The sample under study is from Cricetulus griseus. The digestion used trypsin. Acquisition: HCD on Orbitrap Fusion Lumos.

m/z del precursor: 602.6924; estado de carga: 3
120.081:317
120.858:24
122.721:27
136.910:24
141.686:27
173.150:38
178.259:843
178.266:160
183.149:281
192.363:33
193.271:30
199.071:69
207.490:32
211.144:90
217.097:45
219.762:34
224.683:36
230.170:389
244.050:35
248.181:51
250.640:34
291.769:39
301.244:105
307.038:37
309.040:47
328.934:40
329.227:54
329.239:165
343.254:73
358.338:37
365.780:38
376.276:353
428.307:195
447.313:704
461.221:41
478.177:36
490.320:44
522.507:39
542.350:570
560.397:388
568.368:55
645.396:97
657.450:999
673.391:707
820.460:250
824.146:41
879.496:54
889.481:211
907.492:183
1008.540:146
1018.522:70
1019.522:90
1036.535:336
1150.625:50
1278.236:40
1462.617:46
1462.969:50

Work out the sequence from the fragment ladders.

The precursor has m/z 602.6924 and charge 3+, which gives a neutral mass of 1805.055 Da.

y series read C-terminus first; origin at water plus a proton (19.018):
y1 376.276: +357.258 = K(+229.16)
y2 447.313: +71.037 = A
y3 560.397: +113.084 = L/I
y4 657.450: +97.053 = P
Delta (MH+ - last y): 1148.61 = a gap (residues unknown)

b-ion series, N-terminus onward, starting at 1.007 (a proton):
b1 329.239: +328.232 = V with the terminal +229.16
b2 428.307: +99.068 = V
b3 542.350: +114.043 = N
b4 673.391: +131.041 = M
b5 820.460: +147.069 = F
b6 907.492: +87.032 = S
b7 1036.535: +129.043 = E

Joining the ladders at b 1036.535 and y 657.450: 113.08 = L/I

(+229.16)-VVNMFSELPLAK(+229.16) matches; calculated mass 1805.053 Da. The ladders do not distinguish L from I.

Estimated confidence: almost certain, 99%
Peak labels: F immonium 120.081, internal LP-CO 183.149, internal LP 211.144, whole tag 230.170, a1 301.244, y4++ 329.227, b1 329.239, y1 376.276, b2 428.307, y2 447.313, b3 542.350, y3 560.397, a4 645.396, y4 657.450, b4 673.391, b5 820.460, a6 879.496, b6-H2O 889.481, b6 907.492, a7 1008.540, b7-H2O 1018.522, b7 1036.535